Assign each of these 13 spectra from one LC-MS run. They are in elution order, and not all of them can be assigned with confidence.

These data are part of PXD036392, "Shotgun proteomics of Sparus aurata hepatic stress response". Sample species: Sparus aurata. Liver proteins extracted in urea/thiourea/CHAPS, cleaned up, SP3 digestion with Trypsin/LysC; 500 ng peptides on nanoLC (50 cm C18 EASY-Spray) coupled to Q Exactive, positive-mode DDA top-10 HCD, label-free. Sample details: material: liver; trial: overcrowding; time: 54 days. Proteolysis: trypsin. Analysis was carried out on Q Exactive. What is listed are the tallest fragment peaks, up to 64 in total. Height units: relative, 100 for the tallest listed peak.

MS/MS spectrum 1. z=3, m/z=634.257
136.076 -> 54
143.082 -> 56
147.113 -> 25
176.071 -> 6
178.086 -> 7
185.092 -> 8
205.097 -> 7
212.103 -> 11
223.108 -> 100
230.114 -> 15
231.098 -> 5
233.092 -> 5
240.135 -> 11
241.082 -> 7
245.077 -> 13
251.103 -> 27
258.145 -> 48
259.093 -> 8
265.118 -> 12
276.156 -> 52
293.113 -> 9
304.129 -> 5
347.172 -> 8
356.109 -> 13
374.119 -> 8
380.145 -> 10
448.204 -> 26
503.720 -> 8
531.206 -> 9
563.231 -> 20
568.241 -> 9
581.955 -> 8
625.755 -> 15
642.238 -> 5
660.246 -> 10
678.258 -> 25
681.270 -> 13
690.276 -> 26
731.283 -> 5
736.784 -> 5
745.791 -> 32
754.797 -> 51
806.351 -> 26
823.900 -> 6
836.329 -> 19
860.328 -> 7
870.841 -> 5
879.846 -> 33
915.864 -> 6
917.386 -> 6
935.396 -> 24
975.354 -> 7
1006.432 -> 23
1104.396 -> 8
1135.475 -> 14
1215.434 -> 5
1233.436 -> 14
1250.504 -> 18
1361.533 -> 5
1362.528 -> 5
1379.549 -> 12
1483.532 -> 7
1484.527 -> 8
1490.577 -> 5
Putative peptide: AASYEEDEAEKDDGDEK
Confidence in the match: 0.99
Assignments:
int SY-28: 223.11
b2: 143.08
immonium Y: 136.08
y2: 276.16
y13(2+): 754.80
y2-18: 258.15
y15(2+): 879.85
y13-18(2+): 745.79
int SY: 251.10
y12(2+): 690.28
y4: 448.20
y7: 806.35
y1: 147.11
y6: 678.26
y8: 935.40
y9: 1006.43
y5: 563.23
y14(2+): 836.33
y11: 1250.50
b3: 230.11
y11(2+): 625.76
y10: 1135.48
y12-18(2+): 681.27
int EED-18: 356.11
int ED: 245.08
int YE-28: 265.12
y12: 1379.55
b3-18: 212.10
y6-18: 660.25
int SYE: 380.15
y10(2+): 568.24
int YE: 293.11
int EE: 259.09
int EED: 374.12
y9(2+): 503.72
int EE-18: 241.08
y8-18: 917.39
y12-17: 1362.53
int SY-18: 233.09
y13-18: 1490.58
int EE-28: 231.10
y15-18(2+): 870.84
y12-18: 1361.53

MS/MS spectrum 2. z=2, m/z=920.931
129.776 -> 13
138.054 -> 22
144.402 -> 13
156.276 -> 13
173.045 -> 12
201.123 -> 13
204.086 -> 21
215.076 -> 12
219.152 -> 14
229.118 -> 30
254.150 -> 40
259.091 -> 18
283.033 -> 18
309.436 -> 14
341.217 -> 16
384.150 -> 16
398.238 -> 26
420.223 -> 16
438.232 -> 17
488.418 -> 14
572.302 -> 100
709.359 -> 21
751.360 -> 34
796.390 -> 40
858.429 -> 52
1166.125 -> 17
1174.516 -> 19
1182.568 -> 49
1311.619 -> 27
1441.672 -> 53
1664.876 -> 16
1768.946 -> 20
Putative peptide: ATVEEEGTDISHPAQEK
Confidence in the match: 0.90
Assignments:
y5: 572.30
y11: 1182.57
y7: 796.39
b3-18: 254.15
y12: 1311.62
y6: 709.36

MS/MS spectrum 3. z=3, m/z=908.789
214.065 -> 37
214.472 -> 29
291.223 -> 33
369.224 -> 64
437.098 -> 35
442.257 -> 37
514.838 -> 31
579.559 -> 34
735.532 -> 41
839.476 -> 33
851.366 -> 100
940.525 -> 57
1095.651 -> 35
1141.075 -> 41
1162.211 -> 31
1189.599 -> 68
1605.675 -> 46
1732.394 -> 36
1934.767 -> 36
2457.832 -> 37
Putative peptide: TASSPPTSPRPGSASGSSTATASNVVPPR
Confidence in the match: 0.60
Assignments:
y25(2+): 1189.60
y3: 369.22
y9: 940.53
y24(2+): 1141.08
y8: 839.48

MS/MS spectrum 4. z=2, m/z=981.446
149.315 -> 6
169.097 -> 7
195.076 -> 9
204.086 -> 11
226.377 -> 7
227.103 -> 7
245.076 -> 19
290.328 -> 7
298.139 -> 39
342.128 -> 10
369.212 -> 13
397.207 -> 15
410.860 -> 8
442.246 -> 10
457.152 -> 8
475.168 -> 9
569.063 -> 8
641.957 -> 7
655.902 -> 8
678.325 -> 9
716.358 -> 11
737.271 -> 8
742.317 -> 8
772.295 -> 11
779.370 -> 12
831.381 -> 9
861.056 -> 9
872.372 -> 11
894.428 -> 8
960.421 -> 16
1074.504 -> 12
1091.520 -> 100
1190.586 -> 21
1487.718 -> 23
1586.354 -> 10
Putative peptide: ETDEPAEVPTNTSSKDEL
Confidence in the match: 0.90
Assignments:
y10: 1091.52
int EPA: 298.14
y14: 1487.72
y11: 1190.59
int DE: 245.08
int PAEV: 397.21
y7: 779.37
y10-17: 1074.50
b7: 772.30
int DEP: 342.13
y6: 678.33
b4: 475.17
b4-18: 457.15
int EP: 227.10
int PA: 169.10

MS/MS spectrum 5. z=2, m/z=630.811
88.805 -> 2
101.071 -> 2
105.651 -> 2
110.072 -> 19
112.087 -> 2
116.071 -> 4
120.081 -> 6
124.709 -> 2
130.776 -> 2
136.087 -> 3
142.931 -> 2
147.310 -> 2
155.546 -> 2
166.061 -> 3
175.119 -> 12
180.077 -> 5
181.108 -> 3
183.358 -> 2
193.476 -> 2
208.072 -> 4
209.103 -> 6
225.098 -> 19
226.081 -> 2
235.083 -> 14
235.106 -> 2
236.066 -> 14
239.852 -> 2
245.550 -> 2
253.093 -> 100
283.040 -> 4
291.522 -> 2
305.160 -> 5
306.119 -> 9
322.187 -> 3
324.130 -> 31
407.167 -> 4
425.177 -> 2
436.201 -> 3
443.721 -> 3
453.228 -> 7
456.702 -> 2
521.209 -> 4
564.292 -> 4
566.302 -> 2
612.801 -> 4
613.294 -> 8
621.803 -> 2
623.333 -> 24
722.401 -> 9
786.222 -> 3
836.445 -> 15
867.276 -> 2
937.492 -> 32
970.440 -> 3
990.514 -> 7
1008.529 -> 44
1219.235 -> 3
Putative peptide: DHATNVGIMFR
Confidence in the match: 0.99
Assignments:
b2: 253.09
y9: 1008.53
y8: 937.49
b3: 324.13
y5: 623.33
immonium H: 110.07
a2: 225.10
y7: 836.45
b2-18: 235.08
y1: 175.12
y6: 722.40
b3-18: 306.12
y3: 453.23
y9-18: 990.51
immonium F: 120.08
int HA: 209.10
y2-17: 305.16
y10-18(2+): 564.29
b5-18: 521.21
b4-18: 407.17
y3-17: 436.20
int HA-28: 181.11
y2: 322.19
immonium R-17: 112.09
precursor-18(2+): 621.80
b4: 425.18

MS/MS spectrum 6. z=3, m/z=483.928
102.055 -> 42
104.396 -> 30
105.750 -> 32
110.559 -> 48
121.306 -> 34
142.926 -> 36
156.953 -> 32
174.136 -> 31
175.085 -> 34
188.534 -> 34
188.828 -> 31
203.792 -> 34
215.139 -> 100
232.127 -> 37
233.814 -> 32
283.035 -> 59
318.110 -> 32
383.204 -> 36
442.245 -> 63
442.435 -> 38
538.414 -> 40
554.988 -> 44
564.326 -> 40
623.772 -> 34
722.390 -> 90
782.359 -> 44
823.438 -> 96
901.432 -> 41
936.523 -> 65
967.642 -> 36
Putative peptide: LEGDVLTGTFNRK
Confidence in the match: 0.90
Assignments:
a2: 215.14
y7: 823.44
y6: 722.39
y8: 936.52
immonium E: 102.06
y4: 564.33

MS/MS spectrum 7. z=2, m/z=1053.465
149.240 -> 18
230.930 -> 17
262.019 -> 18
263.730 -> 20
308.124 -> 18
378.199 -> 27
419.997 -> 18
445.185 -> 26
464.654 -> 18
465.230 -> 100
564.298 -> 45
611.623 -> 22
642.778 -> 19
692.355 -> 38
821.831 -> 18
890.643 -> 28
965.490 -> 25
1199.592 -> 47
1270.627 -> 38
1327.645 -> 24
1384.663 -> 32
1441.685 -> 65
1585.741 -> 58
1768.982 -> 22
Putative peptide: GGSMGMGSGGGAFSSSVQVSSSGK
Confidence in the match: 0.90
Assignments:
y5: 465.23
y16: 1441.69
y18: 1585.74
y12: 1199.59
y6: 564.30
y13: 1270.63
y7: 692.36
y15: 1384.66
y4: 378.20
y10: 965.49
y14: 1327.65

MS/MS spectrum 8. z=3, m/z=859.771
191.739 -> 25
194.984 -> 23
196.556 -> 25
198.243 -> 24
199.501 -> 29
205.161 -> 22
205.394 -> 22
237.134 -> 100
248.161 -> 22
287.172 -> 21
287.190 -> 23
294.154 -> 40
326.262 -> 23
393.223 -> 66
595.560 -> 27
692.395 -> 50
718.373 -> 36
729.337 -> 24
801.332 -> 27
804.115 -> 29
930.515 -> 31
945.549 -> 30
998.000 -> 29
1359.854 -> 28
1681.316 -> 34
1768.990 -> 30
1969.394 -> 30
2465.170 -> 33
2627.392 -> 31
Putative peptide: VHGVVSYGPAGMC[Carbamidomethyl]NQVTKPTVFTK
Confidence in the match: 0.60
Assignments:
b2: 237.13
b4: 393.22
y6: 692.40
b3: 294.15
y2: 248.16

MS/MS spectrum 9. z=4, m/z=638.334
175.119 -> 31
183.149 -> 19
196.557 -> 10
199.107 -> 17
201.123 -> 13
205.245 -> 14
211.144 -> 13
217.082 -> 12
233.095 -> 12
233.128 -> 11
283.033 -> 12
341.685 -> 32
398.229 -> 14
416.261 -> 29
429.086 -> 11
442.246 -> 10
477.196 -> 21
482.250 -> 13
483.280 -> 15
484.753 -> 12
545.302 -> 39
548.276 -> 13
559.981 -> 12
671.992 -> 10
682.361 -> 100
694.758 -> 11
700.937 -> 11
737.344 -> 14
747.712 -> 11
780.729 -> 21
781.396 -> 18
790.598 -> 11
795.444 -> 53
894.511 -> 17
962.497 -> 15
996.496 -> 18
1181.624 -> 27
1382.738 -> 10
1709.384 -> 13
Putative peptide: LPTMADRPNLPYTDAVIHEIQR
Confidence in the match: 0.90
Assignments:
y5: 682.36
y6: 795.44
y4: 545.30
y5(2+): 341.69
y1: 175.12
y3: 416.26
y10: 1181.62
y20(3+): 780.73
int PYTD: 477.20
a2: 183.15
b9: 996.50
y7: 894.51
int PT: 199.11
y8(2+): 483.28
y6(2+): 398.23
b2: 211.14
int TM: 233.10
int TD: 217.08

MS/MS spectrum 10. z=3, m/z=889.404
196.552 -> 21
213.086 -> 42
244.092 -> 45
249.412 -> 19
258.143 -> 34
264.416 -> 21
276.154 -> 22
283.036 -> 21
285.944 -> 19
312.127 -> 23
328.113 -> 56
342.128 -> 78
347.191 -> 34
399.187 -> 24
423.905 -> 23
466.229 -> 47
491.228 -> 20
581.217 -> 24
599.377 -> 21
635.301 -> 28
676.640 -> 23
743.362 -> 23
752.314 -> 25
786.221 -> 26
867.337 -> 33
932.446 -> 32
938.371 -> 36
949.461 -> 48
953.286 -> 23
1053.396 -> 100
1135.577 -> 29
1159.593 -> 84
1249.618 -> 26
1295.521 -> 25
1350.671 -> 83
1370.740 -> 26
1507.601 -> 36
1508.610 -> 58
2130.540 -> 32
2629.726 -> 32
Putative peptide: KLDDYLNSPLPDEIDADSMEEEK
Confidence in the match: 0.90
Assignments:
y9: 1053.40
b10: 1159.59
int PDE: 342.13
y13 M+1: 1508.61
b8: 949.46
b8-18(2+): 466.23
y13: 1507.60
y8: 938.37
y2-18: 258.14
y7: 867.34
b5: 635.30
y11: 1295.52
y6: 752.31
y2: 276.15

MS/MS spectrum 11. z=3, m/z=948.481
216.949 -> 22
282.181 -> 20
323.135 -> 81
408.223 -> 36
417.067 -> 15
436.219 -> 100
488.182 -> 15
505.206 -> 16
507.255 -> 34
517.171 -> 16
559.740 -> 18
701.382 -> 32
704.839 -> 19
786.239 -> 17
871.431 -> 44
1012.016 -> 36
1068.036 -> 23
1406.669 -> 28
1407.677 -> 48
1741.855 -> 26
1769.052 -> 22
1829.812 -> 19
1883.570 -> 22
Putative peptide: [Gln->pyro-Glu]-QNPLAWQPALPETSGEPSQKPQESLK
Confidence in the match: 0.60
Assignments:
b4: 436.22
b3: 323.14
y16(2+): 871.43
y19(2+): 1012.02
a4: 408.22
b5: 507.26
y6: 701.38
y16: 1741.86
int PLA: 282.18

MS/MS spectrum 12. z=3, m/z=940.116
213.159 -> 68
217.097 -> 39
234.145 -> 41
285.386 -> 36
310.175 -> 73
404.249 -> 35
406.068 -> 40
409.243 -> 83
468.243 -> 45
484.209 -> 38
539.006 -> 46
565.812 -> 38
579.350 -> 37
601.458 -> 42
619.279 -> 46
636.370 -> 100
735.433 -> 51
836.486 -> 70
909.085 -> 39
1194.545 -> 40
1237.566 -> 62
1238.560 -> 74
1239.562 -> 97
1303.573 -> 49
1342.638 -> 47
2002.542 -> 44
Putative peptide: GIESVTEM[Oxidation]VDANTIC[Carbamidomethyl]NTMTVGGIVYK
Confidence in the match: 0.90
Assignments:
y6: 636.37
y3: 409.24
y2: 310.18
y8: 836.49
y7: 735.43
y12: 1342.64
b5-18: 468.24
y5: 579.35

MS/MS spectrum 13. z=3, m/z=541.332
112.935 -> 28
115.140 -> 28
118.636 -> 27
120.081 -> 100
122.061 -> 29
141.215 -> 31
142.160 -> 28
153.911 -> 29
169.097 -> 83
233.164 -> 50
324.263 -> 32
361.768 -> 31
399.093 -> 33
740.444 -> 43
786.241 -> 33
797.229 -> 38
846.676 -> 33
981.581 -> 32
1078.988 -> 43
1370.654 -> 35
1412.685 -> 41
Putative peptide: IFPALVAGLPIHVFK
Confidence in the match: 0.60
Assignments:
immonium F: 120.08
a2: 233.16
y6: 740.44
y9: 981.58